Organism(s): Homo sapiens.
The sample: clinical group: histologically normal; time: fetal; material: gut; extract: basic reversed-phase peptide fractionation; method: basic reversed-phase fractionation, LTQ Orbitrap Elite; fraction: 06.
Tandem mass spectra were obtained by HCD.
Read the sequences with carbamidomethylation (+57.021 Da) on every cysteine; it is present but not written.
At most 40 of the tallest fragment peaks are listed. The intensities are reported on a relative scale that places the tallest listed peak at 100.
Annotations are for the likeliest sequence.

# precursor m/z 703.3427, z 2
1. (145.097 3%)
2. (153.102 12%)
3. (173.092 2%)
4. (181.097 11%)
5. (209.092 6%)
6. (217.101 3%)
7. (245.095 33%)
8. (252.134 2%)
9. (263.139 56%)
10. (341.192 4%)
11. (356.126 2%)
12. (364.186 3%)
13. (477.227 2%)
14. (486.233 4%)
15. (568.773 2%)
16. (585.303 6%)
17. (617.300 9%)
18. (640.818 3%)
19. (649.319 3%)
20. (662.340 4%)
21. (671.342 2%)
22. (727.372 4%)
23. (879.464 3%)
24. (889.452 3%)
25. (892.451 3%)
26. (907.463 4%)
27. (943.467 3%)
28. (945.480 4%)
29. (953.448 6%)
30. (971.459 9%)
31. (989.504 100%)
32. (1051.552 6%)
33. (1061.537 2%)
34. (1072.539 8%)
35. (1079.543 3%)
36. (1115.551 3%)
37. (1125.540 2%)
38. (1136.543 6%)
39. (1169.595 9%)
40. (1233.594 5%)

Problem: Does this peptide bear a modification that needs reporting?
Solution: Reportable modification: yes; oxidation on M4.

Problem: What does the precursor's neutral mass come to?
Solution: Multiplying (m/z − 1.00728) by 2 gives a neutral mass of 1404.671 Da.

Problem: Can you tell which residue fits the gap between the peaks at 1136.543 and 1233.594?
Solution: The interval measures 97.051 and matches proline (P), residue mass 97.053.

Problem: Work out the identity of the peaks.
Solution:
y2 +PF 263.139
y3 +T 364.186
y6 +PST 649.319
y8 +SR 892.451
y9 +P 989.504
y10 +M(ox) 1136.543
y10++ 568.773
y11 +P 1233.594
y11++ 617.300
b2 +AT 173.092
y10-CH4SO 1072.539
y11-CH4SO 1169.595
y11-CH4SO++ 585.303
b3-H2O 252.134
b11-CH4SO 1079.543
b11-H2O 1125.540
a2 145.097
parent-CH4SO++ 671.342
internal PM(ox)-CO 217.101
internal PM(ox) 245.095
internal PSR 341.192

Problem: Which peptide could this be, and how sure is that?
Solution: {"ATPM(ox)PSRPSTTPF": 0.99}

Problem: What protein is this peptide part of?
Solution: Microtubule-associated protein 4 (MAP4, P27816), residues 891 to 903.